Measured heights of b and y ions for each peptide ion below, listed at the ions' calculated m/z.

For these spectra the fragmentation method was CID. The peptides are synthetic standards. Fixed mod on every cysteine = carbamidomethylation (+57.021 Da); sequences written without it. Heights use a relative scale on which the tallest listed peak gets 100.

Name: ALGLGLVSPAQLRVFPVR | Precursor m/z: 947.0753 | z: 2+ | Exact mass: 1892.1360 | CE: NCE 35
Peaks
274.187 (I=1) [y2]
355.234 (I=8) [b4]
371.240 (I=35) [y3]
412.255 (I=34) [b5]
518.309 (I=29) [y4]
525.340 (I=22) [b6]
543.333 (I=6) [y9(2+)]
591.859 (I=27) [y10(2+)]
617.377 (I=36) [y5]
624.408 (I=13) [b7]
635.375 (I=24) [y11(2+)]
688.425 (I=11) [b14(2+)]
711.440 (I=13) [b8]
741.451 (I=25) [y13(2+)]
761.959 (I=23) [b15(2+)]
769.962 (I=44) [y14(2+)]
773.478 (I=15) [y6]
808.493 (I=9) [b9]
810.485 (I=7) [b16(2+)]
826.504 (I=100) [y15(2+)]
855.015 (I=54) [y16(2+)]
860.019 (I=11) [b17(2+)]
879.530 (I=16) [b10]
886.562 (I=17) [y7]
911.557 (I=46) [y17(2+)]
1007.588 (I=5) [b11]
1014.621 (I=13) [y8]
1085.658 (I=6) [y9]
1120.672 (I=8) [b12]
1182.711 (I=23) [y10]
1269.743 (I=27) [y11]
1276.774 (I=24) [b13]
1368.811 (I=15) [y12]
1375.842 (I=24) [b14]
1481.895 (I=3) [y13]
1522.910 (I=66) [b15]
1538.917 (I=3) [y14]
1619.963 (I=8) [b16]
1652.001 (I=2) [y15]
1719.032 (I=43) [b17]

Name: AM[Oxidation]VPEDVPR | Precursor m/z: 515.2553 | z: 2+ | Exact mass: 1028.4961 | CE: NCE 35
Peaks
175.119 (I=1) [y1]
219.080 (I=30) [b2]
272.172 (I=11) [y2]
318.148 (I=37) [b3]
356.685 (I=2) [y6(2+)]
371.240 (I=4) [y3]
406.219 (I=7) [y7(2+)]
415.201 (I=1) [b4]
479.737 (I=1) [y8(2+)]
486.267 (I=2) [y4]
544.244 (I=1) [b5]
615.310 (I=1) [y5]
659.271 (I=4) [b6]
712.362 (I=100) [y6]
758.339 (I=11) [b7]
811.431 (I=26) [y7]
855.392 (I=1) [b8]

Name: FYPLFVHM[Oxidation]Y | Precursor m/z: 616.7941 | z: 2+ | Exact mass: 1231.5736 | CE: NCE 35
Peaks
182.081 (I=1) [y1]
283.126 (I=31) [y4(2+)]
311.139 (I=22) [b2]
329.117 (I=1) [y2]
408.192 (I=2) [b3]
413.202 (I=1) [y6(2+)]
452.739 (I=1) [b7(2+)]
461.728 (I=100) [y7(2+)]
466.175 (I=8) [y3]
521.276 (I=3) [b4]
526.257 (I=2) [b8(2+)]
543.260 (I=2) [y8(2+)]
565.244 (I=5) [y4]
668.344 (I=5) [b5]
712.312 (I=8) [y5]
767.413 (I=7) [b6]
825.396 (I=2) [y6]
904.472 (I=1) [b7]
922.449 (I=74) [y7]
1051.507 (I=1) [b8]
1085.512 (I=1) [y8]

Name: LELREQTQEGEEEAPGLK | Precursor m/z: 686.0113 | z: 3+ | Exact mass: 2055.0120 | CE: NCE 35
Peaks
243.134 (I=8) [b2]
243.158 (I=8) [y5(2+)]
260.197 (I=2) [y2]
317.218 (I=5) [y3]
321.184 (I=1) [b5(2+)]
356.218 (I=3) [b3]
372.200 (I=2) [y7(2+)]
385.214 (I=2) [b6(2+)]
414.271 (I=75) [y4]
435.738 (I=11) [b7(2+)]
436.722 (I=2) [y8(2+)]
465.232 (I=7) [y9(2+)]
485.308 (I=47) [y5]
499.767 (I=27) [b8(2+)]
512.319 (I=16) [b4]
529.754 (I=10) [y10(2+)]
564.288 (I=79) [b9(2+)]
592.799 (I=33) [b10(2+)]
593.783 (I=20) [y11(2+)]
614.351 (I=58) [y6]
641.362 (I=12) [b5]
644.307 (I=25) [y12(2+)]
657.320 (I=86) [b11(2+)]
708.336 (I=8) [y13(2+)]
721.842 (I=54) [b12(2+)]
743.393 (I=85) [y7]
769.420 (I=38) [b6]
772.857 (I=10) [y14(2+)]
786.363 (I=52) [b13(2+)]
821.881 (I=73) [b14(2+)]
850.908 (I=19) [y15(2+)]
870.408 (I=31) [b15(2+)]
870.468 (I=31) [b7]
872.436 (I=30) [y8]
898.919 (I=33) [b16(2+)]
929.457 (I=100) [y9]
955.461 (I=30) [b17(2+)]
971.971 (I=5) [y17(2+)]
998.527 (I=32) [b8]
1058.500 (I=43) [y10]
1127.569 (I=12) [b9]
1184.591 (I=6) [b10]
1186.559 (I=5) [y11]
1287.606 (I=1) [y12]
1313.633 (I=6) [b11]
1642.755 (I=1) [b14]

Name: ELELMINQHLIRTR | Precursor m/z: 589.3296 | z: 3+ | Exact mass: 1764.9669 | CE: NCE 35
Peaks
175.119 (I=1) [y1]
243.134 (I=5) [b2]
273.180 (I=2) [y4(2+)]
276.167 (I=1) [y2]
329.722 (I=3) [y5(2+)]
372.177 (I=3) [b3]
398.251 (I=4) [y6(2+)]
432.268 (I=1) [y3]
462.280 (I=5) [y7(2+)]
485.261 (I=2) [b4]
519.302 (I=47) [y8(2+)]
545.352 (I=3) [y4]
554.776 (I=1) [b9(2+)]
575.844 (I=59) [y9(2+)]
611.318 (I=1) [b10(2+)]
616.301 (I=1) [b5]
641.364 (I=100) [y10(2+)]
658.436 (I=1) [y5]
697.906 (I=48) [y11(2+)]
729.385 (I=1) [b6]
745.911 (I=1) [b12(2+)]
762.427 (I=60) [y12(2+)]
795.495 (I=1) [y6]
796.435 (I=1) [b13(2+)]
818.969 (I=2) [y13(2+)]
843.428 (I=1) [b7]
923.553 (I=1) [y7]
971.487 (I=1) [b8]
1108.546 (I=1) [b9]
1221.630 (I=1) [b10]

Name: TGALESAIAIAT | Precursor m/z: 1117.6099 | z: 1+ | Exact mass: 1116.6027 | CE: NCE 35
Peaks
343.198 (I=1) [b4]
375.224 (I=1) [y4]
472.240 (I=2) [b5]
488.308 (I=1) [y5]
559.272 (I=1) [b6]
559.345 (I=1) [y6]
630.309 (I=4) [b7]
646.377 (I=1) [y7]
743.393 (I=16) [b8]
775.420 (I=1) [y8]
814.430 (I=55) [b9]
888.504 (I=1) [y9]
927.515 (I=100) [b10]
959.541 (I=1) [y10]
998.552 (I=72) [b11]
1016.562 (I=1) [y11]